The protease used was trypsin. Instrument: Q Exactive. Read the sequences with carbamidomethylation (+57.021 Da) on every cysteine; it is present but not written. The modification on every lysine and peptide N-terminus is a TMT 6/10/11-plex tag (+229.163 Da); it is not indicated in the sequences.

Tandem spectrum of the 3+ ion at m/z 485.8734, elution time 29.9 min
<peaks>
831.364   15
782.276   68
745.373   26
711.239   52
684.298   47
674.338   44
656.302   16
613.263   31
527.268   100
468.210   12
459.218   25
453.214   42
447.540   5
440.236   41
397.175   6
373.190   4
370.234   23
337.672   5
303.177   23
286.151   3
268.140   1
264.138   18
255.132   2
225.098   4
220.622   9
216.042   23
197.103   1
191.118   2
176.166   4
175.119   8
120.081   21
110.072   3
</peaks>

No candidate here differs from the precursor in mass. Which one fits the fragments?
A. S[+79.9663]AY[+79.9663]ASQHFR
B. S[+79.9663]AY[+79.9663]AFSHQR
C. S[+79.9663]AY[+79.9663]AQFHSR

Option B.

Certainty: 99%
Peaks accounted for: 110.072 (imm. H); 120.081 (imm. F); 175.119 (y1); 197.103 (int. SH-CO); 216.042 (imm. Y(ph)); 220.622 (y3++); 225.098 (int. SH); 255.132 (y4-H2O++); 264.138 (y4++); 286.151 (y2-NH3); 303.177 (y2); 337.672 (y5++); 373.190 (y6++); 440.236 (y3); 453.214 (p-H3PO4+++); 468.210 (b2); 527.268 (y4); 613.263 (b3-H3PO4); 674.338 (y5); 684.298 (b4-H3PO4); 711.239 (b3); 745.373 (y6); 782.276 (b4); 831.364 (b5-H3PO4)